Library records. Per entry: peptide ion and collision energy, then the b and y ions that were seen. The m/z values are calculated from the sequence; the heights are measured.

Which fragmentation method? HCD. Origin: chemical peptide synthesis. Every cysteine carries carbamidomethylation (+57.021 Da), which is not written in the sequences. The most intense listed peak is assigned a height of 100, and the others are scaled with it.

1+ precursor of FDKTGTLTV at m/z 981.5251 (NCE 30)
BEGIN PEAKS
#1 (864.446, 49) b8
#2 (834.457, 12) y8
#3 (763.398, 100) b7
#4 (719.430, 45) y7
#5 (650.314, 54) b6
#6 (591.335, 12) y6
#7 (549.267, 27) b5
#8 (492.245, 76) b4
#9 (391.198, 51) b3
#10 (219.134, 14) y2
END PEAKS

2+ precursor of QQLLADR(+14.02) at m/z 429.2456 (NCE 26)
BEGIN PEAKS
#1 (729.425, 4) y6
#2 (601.367, 85) y5
#3 (488.283, 86) y4
#4 (375.199, 100) y3
#5 (370.208, 4) b3
#6 (304.162, 20) y2
#7 (301.187, 4) y5++
#8 (257.124, 10) b2
#9 (244.645, 3) y4++
#10 (189.135, 28) y1
END PEAKS

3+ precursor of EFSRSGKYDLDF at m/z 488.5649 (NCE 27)
BEGIN PEAKS
#1 (792.400, 2) b7
#2 (667.822, 7) y11++
#3 (649.804, 33) b11++
#4 (594.288, 20) y10++
#5 (592.291, 4) b10++
#6 (535.749, 7) b9++
#7 (478.235, 1) b8++
#8 (281.113, 21) y2
#9 (277.118, 1) b2
#10 (166.086, 100) y1
END PEAKS

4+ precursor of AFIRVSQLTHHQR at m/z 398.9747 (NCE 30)
BEGIN PEAKS
#1 (791.427, 3) y6
#2 (678.343, 17) y5
#3 (577.295, 30) y4
#4 (553.297, 6) y9++
#5 (507.951, 57) y12+++
#6 (503.762, 2) y8++
#7 (460.246, 3) y7++
#8 (458.929, 100) y11+++
#9 (440.236, 43) y3
#10 (421.234, 9) y10+++
#11 (401.732, 2) b7++
#12 (396.217, 5) y6++
#13 (339.675, 7) y5++
#14 (303.178, 14) y2
#15 (289.151, 19) y4++
#16 (220.622, 10) y3++
#17 (219.113, 10) b2
#18 (175.119, 23) y1
END PEAKS

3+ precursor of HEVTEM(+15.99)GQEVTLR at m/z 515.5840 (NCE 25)
BEGIN PEAKS
#1 (1057.426, 6) b9
#2 (949.477, 1) y8
#3 (928.383, 7) b8
#4 (802.442, 26) y7
#5 (800.324, 12) b7
#6 (745.420, 12) y6
#7 (743.303, 27) b6
#8 (629.274, 2) b11++
#9 (617.362, 100) y5
#10 (596.267, 49) b5
#11 (578.751, 1) b10++
#12 (529.216, 22) b9++
#13 (488.319, 68) y4
#14 (475.242, 10) y8++
#15 (467.225, 18) b4
#16 (464.695, 15) b8++
#17 (401.725, 3) y7++
#18 (400.666, 15) b7++
#19 (389.251, 46) y3
#20 (373.214, 5) y6++
#21 (372.155, 29) b6++
#22 (366.177, 13) b3
#23 (298.637, 2) b5++
#24 (288.203, 9) y2
#25 (267.109, 8) b2
#26 (244.663, 3) y4++
#27 (175.119, 9) y1
END PEAKS

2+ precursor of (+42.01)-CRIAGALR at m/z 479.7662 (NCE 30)
BEGIN PEAKS
#1 (784.413, 71) b7
#2 (671.329, 73) b6
#3 (600.383, 67) y6
#4 (600.292, 19) b5
#5 (543.271, 8) b4
#6 (487.299, 84) y5
#7 (472.234, 8) b3
#8 (416.262, 35) y4
#9 (378.746, 17) y7++
#10 (359.240, 4) y3
#11 (359.150, 33) b2
#12 (336.168, 4) b6++
#13 (288.203, 5) y2
#14 (175.119, 100) y1
END PEAKS

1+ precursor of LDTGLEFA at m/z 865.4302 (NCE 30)
BEGIN PEAKS
#1 (776.383, 8) b7
#2 (637.319, 2) y6
#3 (629.314, 38) b6
#4 (500.271, 41) b5
#5 (479.250, 2) y4
#6 (387.187, 100) b4
#7 (366.166, 8) y3
#8 (330.166, 13) b3
#9 (237.123, 27) y2
#10 (229.118, 21) b2
END PEAKS

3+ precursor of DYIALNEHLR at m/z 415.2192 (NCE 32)
BEGIN PEAKS
#1 (852.469, 45) y7
#2 (781.432, 49) y6
#3 (668.347, 100) y5
#4 (554.305, 33) y4
#5 (483.280, 7) y8++
#6 (426.738, 39) y7++
#7 (425.262, 30) y3
#8 (392.182, 2) b3
#9 (391.219, 31) y6++
#10 (334.677, 21) y5++
#11 (288.203, 17) y2
#12 (279.098, 23) b2
#13 (277.656, 2) y4++
#14 (213.135, 2) y3++
#15 (175.119, 27) y1
END PEAKS

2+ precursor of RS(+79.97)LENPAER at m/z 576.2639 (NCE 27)
BEGIN PEAKS
#1 (995.419, 21) y8
#2 (977.409, 56) b8
#3 (848.366, 16) b7
#4 (828.421, 72) y7
#5 (715.337, 33) y6
#6 (680.276, 70) b5
#7 (586.294, 72) y5
#8 (566.233, 47) b4
#9 (472.251, 73) y4
#10 (424.687, 8) b7++
#11 (389.168, 5) b6++
#12 (324.107, 65) b2
#13 (304.162, 8) y2
#14 (175.119, 100) y1
END PEAKS